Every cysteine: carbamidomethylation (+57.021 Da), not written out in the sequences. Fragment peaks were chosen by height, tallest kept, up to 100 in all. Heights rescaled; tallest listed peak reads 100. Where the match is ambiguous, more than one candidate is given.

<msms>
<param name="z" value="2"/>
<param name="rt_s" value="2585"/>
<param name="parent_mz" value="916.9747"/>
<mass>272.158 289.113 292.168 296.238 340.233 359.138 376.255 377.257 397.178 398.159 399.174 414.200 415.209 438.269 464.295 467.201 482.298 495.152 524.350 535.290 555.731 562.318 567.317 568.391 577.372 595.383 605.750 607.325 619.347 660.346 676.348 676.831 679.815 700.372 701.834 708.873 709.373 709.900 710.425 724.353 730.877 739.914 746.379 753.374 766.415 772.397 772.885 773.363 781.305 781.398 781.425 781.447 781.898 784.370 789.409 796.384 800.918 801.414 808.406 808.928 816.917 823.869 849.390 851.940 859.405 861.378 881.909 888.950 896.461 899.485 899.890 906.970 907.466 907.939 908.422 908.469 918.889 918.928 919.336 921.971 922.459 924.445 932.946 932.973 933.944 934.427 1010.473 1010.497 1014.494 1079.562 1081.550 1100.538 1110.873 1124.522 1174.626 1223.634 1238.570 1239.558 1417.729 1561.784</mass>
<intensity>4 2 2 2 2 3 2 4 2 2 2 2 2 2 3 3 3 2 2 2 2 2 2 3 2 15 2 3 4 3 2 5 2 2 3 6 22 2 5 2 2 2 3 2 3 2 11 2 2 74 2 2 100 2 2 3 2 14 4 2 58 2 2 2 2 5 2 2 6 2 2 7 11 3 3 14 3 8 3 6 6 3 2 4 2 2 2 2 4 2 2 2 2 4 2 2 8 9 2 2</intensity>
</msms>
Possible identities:
1. TVAPLLNNDEFNETKK	0.99
PTMs: none
Chemical formula: C80H129N21O28
Calculated mass: 1831.9316 Da
Precursor error: +1.8 ppm
Explained intensity: 55%
Bonds covered: 9 of 15
Measured neutral mass: 1831.935 Da
Annotated peaks:
272.158,b3
376.255,y3
438.269,PLLN internal
464.295,b5-H2O
482.298,b5
577.372,b6-H2O
595.383,b6
619.347,y5
724.353,y12-NH3 2+
766.415,y6
772.397,y13-H2O 2+
772.885,y13-NH3 2+
781.398,y13 2+
781.898,y13 2+ isotope
808.406,y14-NH3 2+
816.917,y14 2+
908.469,p-NH3 2+
1010.473,y8
1124.522,y9
1238.570,y10
1561.784,y13

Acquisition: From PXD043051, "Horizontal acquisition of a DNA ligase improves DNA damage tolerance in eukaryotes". Species of origin: Adineta vaga. Conditions of this sample: material: whole animal soluble protein extract. Enzyme used for proteolysis: trypsin. Acquired on timsTOF Pro.